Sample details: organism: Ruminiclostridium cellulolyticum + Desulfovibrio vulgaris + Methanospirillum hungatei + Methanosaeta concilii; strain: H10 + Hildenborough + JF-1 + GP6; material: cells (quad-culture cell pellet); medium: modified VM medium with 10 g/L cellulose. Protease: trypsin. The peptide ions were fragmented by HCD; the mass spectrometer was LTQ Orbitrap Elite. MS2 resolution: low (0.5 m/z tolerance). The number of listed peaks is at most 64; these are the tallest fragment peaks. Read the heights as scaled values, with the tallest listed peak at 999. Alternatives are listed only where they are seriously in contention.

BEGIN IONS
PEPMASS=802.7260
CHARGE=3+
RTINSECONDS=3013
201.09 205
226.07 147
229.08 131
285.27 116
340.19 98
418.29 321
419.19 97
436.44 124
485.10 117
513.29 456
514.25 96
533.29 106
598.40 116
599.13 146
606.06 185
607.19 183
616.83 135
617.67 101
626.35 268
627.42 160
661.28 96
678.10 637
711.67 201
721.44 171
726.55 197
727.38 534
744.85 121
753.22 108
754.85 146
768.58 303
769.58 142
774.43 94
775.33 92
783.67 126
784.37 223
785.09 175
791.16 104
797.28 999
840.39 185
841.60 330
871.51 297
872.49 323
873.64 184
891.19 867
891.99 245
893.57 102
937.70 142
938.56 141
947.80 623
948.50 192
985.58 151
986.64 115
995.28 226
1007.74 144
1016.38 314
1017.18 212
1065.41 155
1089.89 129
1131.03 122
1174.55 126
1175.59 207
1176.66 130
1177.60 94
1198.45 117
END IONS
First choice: no peptide assigned
Neutral mass: 2405.156 Da